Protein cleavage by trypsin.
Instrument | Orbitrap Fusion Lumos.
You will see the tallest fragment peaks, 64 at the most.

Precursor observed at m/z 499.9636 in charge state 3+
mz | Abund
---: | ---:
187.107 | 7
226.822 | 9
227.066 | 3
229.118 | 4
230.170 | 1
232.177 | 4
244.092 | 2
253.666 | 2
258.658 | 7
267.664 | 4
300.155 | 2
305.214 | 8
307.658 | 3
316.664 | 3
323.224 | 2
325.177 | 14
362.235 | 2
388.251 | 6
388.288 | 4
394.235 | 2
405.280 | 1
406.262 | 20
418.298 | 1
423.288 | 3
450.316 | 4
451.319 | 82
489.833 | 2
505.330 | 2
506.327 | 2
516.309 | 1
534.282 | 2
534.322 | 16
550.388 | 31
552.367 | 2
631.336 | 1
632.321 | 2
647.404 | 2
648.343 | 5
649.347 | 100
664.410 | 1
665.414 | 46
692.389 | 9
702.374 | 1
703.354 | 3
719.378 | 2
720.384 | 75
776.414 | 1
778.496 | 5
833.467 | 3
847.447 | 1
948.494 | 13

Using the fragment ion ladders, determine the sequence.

The precursor's neutral mass is 1496.869 Da, given m/z 499.9636 and charge 3+.

Reading the y ions from the C-terminus, with water plus a proton (19.018) as the start:
y1 451.319: +432.301 = K(+304.21)
y2 550.388: +99.069 = V
y3 665.414: +115.026 = D
y4 778.496: +113.082 = L/I
Subtract the last y ion from the whole peptide (MH+): 719.38 = an open gap

b ladder (N-terminus first), start = proton (1.007):
b1 406.262: +405.255 = T with the terminal +304.21
b2 534.322: +128.060 = Q
b3 649.347: +115.025 = D
b4 720.384: +71.037 = A
b5 833.467: +113.083 = L/I
b6 948.494: +115.027 = D
From the last b ion to the whole peptide (MH+, less water): 531.37 = possibly K(+304.21) + V

Peptide match (tmtpro)-TQDAIDVK(tmtpro); calc. mass 1496.870 Da. These steps cannot tell L from I.

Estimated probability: 99%
Peaks accounted for: 649.347 (b3+), 451.319 (y1+), 720.384 (b4+), 665.414 (y3+), 550.388 (y2+), 406.262 (b1+), 534.322 (b2+), 948.494 (b6+), 692.389 (a4+), 305.214 (tag ion), 778.496 (y4+), 229.118 (internal ID), 833.467 (b5+), 703.354 (b4-NH3+), 244.092 (internal QD), 632.321 (b3-NH3+), 647.404 (y3-H2O+), 300.155 (internal DAI), 506.327 (a2+), 516.309 (b2-H2O+), 702.374 (b4-H2O+), 631.336 (b3-H2O+)